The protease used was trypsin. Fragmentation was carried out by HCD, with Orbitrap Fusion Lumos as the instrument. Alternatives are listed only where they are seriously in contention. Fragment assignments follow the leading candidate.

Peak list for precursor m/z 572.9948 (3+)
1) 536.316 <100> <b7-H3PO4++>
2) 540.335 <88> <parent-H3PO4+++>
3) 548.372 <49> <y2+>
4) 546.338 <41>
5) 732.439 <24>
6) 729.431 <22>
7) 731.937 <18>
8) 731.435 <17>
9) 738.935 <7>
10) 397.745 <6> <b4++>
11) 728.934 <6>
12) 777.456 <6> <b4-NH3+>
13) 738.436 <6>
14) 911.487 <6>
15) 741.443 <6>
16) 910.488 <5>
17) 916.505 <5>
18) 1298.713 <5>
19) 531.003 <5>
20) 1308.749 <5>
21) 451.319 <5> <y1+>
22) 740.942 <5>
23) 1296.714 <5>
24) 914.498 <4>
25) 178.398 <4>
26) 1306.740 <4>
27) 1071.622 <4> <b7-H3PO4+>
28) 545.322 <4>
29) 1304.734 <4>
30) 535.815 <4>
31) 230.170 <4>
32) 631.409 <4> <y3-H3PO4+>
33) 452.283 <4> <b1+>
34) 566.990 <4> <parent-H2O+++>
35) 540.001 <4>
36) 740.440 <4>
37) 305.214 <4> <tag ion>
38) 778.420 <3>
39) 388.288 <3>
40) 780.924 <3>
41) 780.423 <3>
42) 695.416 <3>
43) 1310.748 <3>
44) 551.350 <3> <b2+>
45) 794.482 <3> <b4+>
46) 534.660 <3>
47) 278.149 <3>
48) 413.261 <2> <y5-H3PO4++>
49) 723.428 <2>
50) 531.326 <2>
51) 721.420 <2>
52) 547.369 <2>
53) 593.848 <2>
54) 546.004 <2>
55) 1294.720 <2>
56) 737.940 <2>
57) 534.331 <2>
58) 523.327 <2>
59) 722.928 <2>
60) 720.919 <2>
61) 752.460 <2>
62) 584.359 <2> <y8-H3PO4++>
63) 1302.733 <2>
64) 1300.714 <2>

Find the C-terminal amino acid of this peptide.
Lysine (K)

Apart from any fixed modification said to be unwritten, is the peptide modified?
Affirmative: a TMTpro tag on the N-terminus, phosphorylation on T7 and a TMTpro tag on K9.

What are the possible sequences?
[TMTpro]-FVSRPPT[Phospho]PK[TMTpro]
Chance of being right: 99%

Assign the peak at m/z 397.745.
The m/z 397.745 peak is b4++, meaning the first 4 residues (FVSR), charge 2+.

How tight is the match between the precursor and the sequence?
The error is +0.3 ppm, given a calculated m/z of 572.9946.

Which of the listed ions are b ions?
b1, b2 and b4.